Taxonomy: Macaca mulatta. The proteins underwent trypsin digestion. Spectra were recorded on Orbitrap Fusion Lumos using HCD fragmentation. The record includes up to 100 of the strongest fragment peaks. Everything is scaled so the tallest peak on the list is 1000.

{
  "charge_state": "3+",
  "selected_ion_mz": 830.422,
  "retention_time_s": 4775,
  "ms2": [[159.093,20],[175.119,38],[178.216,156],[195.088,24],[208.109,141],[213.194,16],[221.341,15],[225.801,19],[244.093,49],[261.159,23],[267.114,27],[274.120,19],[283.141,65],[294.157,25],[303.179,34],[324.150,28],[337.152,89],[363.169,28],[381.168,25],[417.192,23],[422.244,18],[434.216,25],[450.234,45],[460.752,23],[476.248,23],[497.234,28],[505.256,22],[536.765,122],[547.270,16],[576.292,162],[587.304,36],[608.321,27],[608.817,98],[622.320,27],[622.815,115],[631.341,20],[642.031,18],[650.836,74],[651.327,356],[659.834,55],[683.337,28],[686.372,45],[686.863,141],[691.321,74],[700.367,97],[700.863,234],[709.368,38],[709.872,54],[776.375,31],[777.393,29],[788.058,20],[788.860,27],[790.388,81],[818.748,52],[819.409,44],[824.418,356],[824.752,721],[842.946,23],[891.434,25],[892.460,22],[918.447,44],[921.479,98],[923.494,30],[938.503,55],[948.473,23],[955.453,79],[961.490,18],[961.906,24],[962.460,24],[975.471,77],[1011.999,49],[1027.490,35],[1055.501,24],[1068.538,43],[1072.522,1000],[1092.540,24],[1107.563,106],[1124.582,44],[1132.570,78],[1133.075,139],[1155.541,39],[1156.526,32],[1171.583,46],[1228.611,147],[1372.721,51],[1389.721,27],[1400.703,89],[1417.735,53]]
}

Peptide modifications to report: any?
No, none.

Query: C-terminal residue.
R, arginine.

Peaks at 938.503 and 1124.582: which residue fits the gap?
Subtraction gives 186.079, which matches the residue mass of tryptophan (W) (186.079).

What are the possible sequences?
QPQLISRDWHGVPGQVDAAMAGR
Est. probability: 99%
Could also be: none close

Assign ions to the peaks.
immonium W (159.093) | y1 (175.119) | HG internal (195.088) | b2-H2O (208.109) | AAM internal (274.120) | PGQ internal (283.141) | HGV internal (294.157) | y3 (303.179) | b3-NH3 (337.152) | WHG internal (381.168) | y4-NH3 (417.192) | y4 (434.216) | b4-NH3 (450.234) | b8-H2O++ (460.752) | PGQVD internal (497.234) | y5 (505.256) | y11++ (536.765) | y6 (576.292) | b10-H2O++ (622.320) | b10-NH3++ (622.815) | b11-H2O++ (650.836) | b11-NH3++ (651.327) | b11++ (659.834) | y14++ (683.337) | y7 (691.321) | b12-H2O++ (700.367) | b12-NH3++ (700.863) | b12++ (709.368) | b12++ isotope (709.872) | y15++ (776.375) | b14-H2O++ (777.393) | y8 (790.388) | parent-H2O+++ (824.418) | parent-NH3+++ (824.752) | y9 (918.447) | b8-NH3 (921.479) | b8 (938.503) | b17-H2O++ (948.473) | y18++ (955.453) | y10 (975.471) | y19++ (1011.999) | y11-NH3 (1055.501) | y20++ (1068.538) | y11 (1072.522) | b9-NH3 (1107.563) | b9 (1124.582) | y21++ (1132.570) | y21++ isotope (1133.075) | y12 (1171.583) | y13 (1228.611) | b12-NH3 (1400.703) | b12 (1417.735)